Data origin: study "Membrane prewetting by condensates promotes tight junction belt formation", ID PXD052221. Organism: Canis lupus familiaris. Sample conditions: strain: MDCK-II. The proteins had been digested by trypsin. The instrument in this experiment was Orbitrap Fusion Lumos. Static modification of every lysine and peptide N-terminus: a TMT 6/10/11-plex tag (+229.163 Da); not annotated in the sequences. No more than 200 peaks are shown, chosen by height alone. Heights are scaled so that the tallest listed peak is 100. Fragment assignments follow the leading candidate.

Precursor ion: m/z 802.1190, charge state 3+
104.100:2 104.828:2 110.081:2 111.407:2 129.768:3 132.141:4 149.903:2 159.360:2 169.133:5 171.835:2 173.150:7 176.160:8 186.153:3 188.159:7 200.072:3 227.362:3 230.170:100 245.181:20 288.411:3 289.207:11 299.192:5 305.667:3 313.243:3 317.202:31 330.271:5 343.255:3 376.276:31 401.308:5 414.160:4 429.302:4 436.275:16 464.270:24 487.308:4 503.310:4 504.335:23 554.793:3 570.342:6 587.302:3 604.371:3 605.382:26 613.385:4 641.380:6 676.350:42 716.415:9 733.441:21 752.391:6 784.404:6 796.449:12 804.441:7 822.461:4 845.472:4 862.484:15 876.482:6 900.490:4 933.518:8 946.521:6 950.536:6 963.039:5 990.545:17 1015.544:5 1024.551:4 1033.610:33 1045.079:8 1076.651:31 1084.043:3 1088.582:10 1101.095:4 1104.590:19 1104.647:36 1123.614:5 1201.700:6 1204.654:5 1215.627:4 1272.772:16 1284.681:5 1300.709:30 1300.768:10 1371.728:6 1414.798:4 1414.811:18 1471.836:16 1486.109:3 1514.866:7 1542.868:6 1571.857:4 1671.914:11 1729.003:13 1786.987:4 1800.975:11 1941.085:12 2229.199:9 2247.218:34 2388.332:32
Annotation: intact tag at 230.170 | b4 at 676.350 | b6 at 1104.647 | b5 at 1033.610 | b1 at 317.202 | y1 at 376.276 | a6 at 1076.651 | y10 at 1300.709 | y3 at 605.382 | b2 at 464.270 | y2 at 504.335 | y4 at 733.441 | y8 at 1104.590 | b9 at 1414.811 | y7 at 990.545 | a2 at 436.275 | a8 at 1272.772 | b10 at 1471.836 | y5 at 862.484 | y12 at 1729.003 | y14 at 1941.085 | parent-NH3^3+ at 796.449 | b12 at 1671.914 | a1 at 289.207 | b8 at 1300.768 | y4-NH3 at 716.415 | y6 at 933.518 | a11 at 1514.866 | internal-PDKA at 641.380 | b7 at 1201.700 | b11 at 1542.868 | internal-PDK at 570.342 | internal-KA-CO at 401.308 | internal-KA at 429.302 | y2-NH3 at 487.308 | b13^2+ at 900.490
Putative peptide: SFPDKAPVNGAEQTQK
P(correct): 99%
Could also be: none found
Monoisotopic mass: 2403.3367 Da | Bonds covered: 14 of 15 | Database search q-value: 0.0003 | Measured neutral mass: 2403.335 Da | Order not shown by the fragments: P3-D4